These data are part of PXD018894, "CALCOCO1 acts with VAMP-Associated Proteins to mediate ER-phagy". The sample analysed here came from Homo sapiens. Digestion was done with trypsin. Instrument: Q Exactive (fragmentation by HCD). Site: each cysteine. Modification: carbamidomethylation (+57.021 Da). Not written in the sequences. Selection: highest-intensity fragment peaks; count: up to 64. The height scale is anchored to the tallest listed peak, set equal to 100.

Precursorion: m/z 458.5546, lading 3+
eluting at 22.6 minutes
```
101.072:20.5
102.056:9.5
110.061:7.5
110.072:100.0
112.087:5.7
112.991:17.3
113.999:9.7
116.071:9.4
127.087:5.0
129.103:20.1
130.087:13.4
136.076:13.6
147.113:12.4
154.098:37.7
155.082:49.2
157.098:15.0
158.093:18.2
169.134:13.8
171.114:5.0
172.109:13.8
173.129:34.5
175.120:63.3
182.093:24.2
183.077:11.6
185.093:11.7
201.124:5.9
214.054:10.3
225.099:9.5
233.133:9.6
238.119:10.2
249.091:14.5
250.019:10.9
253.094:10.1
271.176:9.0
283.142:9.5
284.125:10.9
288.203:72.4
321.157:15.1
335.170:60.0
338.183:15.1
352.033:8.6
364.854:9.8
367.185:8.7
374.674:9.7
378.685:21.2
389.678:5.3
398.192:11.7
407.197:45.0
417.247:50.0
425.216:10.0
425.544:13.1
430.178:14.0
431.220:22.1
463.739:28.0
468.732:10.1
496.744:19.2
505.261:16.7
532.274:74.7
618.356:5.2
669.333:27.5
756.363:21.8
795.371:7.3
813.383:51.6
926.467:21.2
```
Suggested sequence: QATM(ox)LGSHDELR
Estimated confidence: almost certain, 99%
Formula: C55H92N18O21S; Mass error: +1.1 ppm; Intensity explained: 63%; Backbone bonds with an ion: 8 of 11; Measured neutral mass: 1372.642 Da; Order not fixed by the main ion series: Q1-M4
Fragment assignments:
```
101.072:20.5 a1
102.056:9.5 imm(E)
110.061:7.5 n/a
110.072:100.0 imm(H)
112.087:5.7 imm(R-NH3)
112.991:17.3 n/a
113.999:9.7 n/a
116.071:9.4 n/a
127.087:5.0 n/a
129.103:20.1 n/a
130.087:13.4 n/a
136.076:13.6 n/a
147.113:12.4 n/a
154.098:37.7 n/a
155.082:49.2 n/a
157.098:15.0 n/a
158.093:18.2 y1-NH3
169.134:13.8 n/a
171.114:5.0 internal-LG
172.109:13.8 a2
173.129:34.5 n/a
175.120:63.3 y1
182.093:24.2 b2-H2O
183.077:11.6 b2-NH3
185.093:11.7 n/a
201.124:5.9 n/a
214.054:10.3 n/a
225.099:9.5 internal-SH
233.133:9.6 n/a
238.119:10.2 n/a
249.091:14.5 internal-TM(ox)
250.019:10.9 n/a
253.094:10.1 internal-HD
271.176:9.0 y2-NH3
283.142:9.5 b3-H2O
284.125:10.9 b3-NH3
288.203:72.4 y2
321.157:15.1 n/a
335.170:60.0 y5(2+)
338.183:15.1 n/a
352.033:8.6 n/a
364.854:9.8 n/a
367.185:8.7 n/a
374.674:9.7 n/a
378.685:21.2 y6(2+)
389.678:5.3 n/a
398.192:11.7 y7-H2O(2+)
407.197:45.0 y7(2+)
417.247:50.0 y3
425.216:10.0 n/a
425.544:13.1 n/a
430.178:14.0 b4-H2O
431.220:22.1 n/a
463.739:28.0 y8(2+)
468.732:10.1 n/a
496.744:19.2 n/a
505.261:16.7 n/a
532.274:74.7 y4
618.356:5.2 n/a
669.333:27.5 y5
756.363:21.8 y6
795.371:7.3 y7-H2O
813.383:51.6 y7
926.467:21.2 y8
```